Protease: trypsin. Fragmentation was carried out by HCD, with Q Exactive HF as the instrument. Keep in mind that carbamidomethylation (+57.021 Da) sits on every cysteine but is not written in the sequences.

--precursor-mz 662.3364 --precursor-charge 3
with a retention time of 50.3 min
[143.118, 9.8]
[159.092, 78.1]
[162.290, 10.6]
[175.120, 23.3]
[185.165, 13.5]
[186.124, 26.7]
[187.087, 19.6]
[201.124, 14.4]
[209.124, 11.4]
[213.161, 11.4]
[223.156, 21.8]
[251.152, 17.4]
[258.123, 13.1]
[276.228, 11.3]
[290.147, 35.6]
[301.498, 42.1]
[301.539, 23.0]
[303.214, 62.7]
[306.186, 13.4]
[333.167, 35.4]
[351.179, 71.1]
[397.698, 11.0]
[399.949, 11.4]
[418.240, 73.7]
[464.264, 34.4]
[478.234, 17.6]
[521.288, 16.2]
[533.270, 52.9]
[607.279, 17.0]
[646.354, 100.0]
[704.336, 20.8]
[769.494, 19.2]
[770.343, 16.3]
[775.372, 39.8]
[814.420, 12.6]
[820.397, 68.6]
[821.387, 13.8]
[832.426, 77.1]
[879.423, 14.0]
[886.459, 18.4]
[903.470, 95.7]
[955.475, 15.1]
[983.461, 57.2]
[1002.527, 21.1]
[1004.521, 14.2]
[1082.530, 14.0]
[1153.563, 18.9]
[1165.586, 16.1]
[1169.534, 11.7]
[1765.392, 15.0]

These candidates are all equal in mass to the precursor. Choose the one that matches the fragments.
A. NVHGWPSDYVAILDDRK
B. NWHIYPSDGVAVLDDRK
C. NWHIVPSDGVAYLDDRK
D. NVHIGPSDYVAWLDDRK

D, NVHIGPSDYVAWLDDRK. Matched b and y ions per candidate: 6 for A, 5 for B, 4 for C and 16 for D.

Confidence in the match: near certain, 99%
Fragment assignments:
| m/z | ion |
|---|---|
| 159.092 | imm(W) |
| 186.124 | a2 |
| 223.156 | int HI-CO |
| 251.152 | int HI |
| 258.123 | int AW |
| 303.214 | y2 |
| 333.167 | b3-H2O |
| 351.179 | b3 |
| 418.240 | y3 |
| 464.264 | b4 |
| 521.288 | b5 |
| 533.270 | y4 |
| 646.354 | y5 |
| 775.372 | b14-H2O++ |
| 814.420 | y6-H2O |
| 820.397 | b8 |
| 832.426 | y6 |
| 886.459 | y15++ |
| 903.470 | y7 |
| 983.461 | b9 |
| 1002.527 | y8 |
| 1082.530 | b10 |
| 1153.563 | b11 |
| 1165.586 | y9 |